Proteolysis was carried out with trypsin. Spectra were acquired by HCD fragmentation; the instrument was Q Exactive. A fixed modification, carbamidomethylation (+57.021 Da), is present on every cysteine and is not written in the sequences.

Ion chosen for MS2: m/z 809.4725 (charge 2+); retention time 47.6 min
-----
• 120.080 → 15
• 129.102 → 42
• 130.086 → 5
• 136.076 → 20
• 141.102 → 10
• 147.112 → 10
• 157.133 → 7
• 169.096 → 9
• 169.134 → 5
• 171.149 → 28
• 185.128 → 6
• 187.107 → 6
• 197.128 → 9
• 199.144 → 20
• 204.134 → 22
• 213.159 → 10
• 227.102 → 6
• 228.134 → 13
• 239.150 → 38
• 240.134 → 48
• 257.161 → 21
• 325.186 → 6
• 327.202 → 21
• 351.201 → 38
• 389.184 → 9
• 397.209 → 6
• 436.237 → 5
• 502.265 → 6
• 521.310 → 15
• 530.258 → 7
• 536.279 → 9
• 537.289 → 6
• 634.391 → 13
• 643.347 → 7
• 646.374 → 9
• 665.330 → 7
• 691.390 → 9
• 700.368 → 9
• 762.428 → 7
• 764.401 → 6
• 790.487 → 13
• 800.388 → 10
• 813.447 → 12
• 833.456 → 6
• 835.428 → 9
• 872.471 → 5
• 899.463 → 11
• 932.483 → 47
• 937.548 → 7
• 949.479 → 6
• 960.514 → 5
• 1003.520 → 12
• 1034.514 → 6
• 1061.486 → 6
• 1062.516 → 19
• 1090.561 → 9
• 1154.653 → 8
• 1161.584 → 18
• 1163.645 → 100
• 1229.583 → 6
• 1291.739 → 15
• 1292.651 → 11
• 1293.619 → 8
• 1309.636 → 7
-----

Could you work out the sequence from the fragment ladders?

Charge 2+ and m/z 809.4725 put the neutral mass of the precursor at 1616.930 Da.

The y-ion series, read from the C-terminus, with a start of 19.018 (water plus a proton):
y1 147.112: +128.094 = K
y2 204.134: +57.022 = G
y3 351.201: +147.067 = F
y5 521.310: +170.109 = a mass that would fit A + V, or G + L/I
y6 634.391: +113.081 = L/I
y(n) 790.487: +156.096 = a mass that would fit R, or G + V
y(n) 937.548: +147.061 = F
y(n) 1163.645: +226.097 = a mass that would fit E + P
y(n) 1291.739: +128.094 = K
Last y ion to MH+: 326.20 = an unresolved gap

The b-ion series, read from the N-terminus, with a start of 1.007 (one proton):
b2 199.144: +198.137 = possibly V + V
b3 327.202: +128.058 = Q
b(n) 1154.653: +827.451 = an unresolved gap

Joining the ladders at b 1154.653 and y 521.310: 57.02 = G
Joining the ladders at b 1154.653 and y 351.201: 113.09 = L/I

Together the steps give [198.137]QK[226.097]F[156.096]LGLFGK, with each open stretch written as its mass. L stands for leucine or isoleucine, which have the same mass.

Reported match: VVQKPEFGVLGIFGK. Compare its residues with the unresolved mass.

- VV: calculated 198.137, observed 198.137
- PE: calculated 226.095, observed 226.097
- GV: calculated 156.090, observed 156.096
Peptide mass: 1616.929 Da (calculated).

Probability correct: 99%
Peak identities: y1+ at 147.112, y2+ at 204.134, y3+ at 351.201, y5+ at 521.310, y6+ at 634.391, y8+ at 790.487, y9+ at 937.548, y11+ at 1163.645, y12+ at 1291.739, y12++ at 646.374, b2+ at 199.144, b3+ at 327.202, b11+ at 1154.653, y1-H2O+ at 129.102, y1-NH3+ at 130.086, y2-NH3+ at 187.107, a2+ at 171.149, internal KPEF at 502.265, internal PEFGV at 530.258, internal PEFGVL at 643.347, Imm-F at 120.080